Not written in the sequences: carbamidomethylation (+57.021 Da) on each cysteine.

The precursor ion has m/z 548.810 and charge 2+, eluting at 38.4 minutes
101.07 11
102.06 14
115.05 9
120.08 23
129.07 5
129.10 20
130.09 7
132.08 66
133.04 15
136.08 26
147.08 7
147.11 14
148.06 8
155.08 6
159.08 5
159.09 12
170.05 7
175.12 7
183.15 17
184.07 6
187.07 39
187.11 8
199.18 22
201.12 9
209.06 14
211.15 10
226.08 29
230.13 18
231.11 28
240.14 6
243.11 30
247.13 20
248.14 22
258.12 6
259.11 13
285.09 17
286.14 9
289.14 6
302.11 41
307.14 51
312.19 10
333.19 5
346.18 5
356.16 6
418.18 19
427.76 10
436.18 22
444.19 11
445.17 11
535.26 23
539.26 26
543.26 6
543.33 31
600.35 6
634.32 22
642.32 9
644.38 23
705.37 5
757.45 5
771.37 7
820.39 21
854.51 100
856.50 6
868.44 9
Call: NQPITPITGR 99%
Mods: none
Bond coverage: 6 of 9
Peptide ends: one end was not made by the enzyme
Stretches of unproven order: N1-Q2, P6-I7, T8-G9
Peak assignments: 854.51 = y8, 543.33 = y5, 243.11 = b2, 226.08 = b2-NH3, 644.38 = y6, 634.32 = b6-NH3, 101.07 = imm(Q), 312.19 = internal PIT, 427.76 = y8²⁺, 175.12 = y1, 757.45 = y7, 333.19 = y3

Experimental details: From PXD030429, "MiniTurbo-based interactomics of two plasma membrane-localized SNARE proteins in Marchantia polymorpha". Organism of origin: Marchantia polymorpha. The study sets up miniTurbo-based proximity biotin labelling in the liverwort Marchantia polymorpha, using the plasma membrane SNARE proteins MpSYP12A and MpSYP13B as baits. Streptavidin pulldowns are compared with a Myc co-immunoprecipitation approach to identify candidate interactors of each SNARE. The proteins had been digested by trypsin. Recorded with HCD fragmentation (instrument: Q Exactive).